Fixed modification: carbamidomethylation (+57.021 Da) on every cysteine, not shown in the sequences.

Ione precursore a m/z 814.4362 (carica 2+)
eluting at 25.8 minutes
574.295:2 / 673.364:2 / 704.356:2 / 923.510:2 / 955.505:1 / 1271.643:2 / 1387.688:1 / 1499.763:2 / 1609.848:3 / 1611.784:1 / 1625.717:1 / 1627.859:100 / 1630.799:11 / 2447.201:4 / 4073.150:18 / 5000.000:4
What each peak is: {"y6": 574.295, "y7": 673.364, "y9": 923.510, "y12": 1271.643, "y14": 1499.763, "b8": 955.505, "p": 1627.859}
Peptide: KLDYGQHIVSGTPGR
Probability correct: 90%
Theoretical neutral mass: 1626.8478 Da
Precursor error: +6.2 ppm
Explained intensity: 71%
Bonds covered: 5 of 14
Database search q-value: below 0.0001

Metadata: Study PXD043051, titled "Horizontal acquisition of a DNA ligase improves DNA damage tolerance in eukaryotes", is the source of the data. Sample organism: Adineta vaga. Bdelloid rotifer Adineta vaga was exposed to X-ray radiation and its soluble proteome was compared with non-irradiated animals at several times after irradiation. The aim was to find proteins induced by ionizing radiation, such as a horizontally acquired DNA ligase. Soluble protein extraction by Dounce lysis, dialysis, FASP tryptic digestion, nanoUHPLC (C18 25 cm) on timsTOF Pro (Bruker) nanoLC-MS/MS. The sample: material: whole animal soluble protein extract. The digest was prepared with trypsin. Spectra from timsTOF Pro.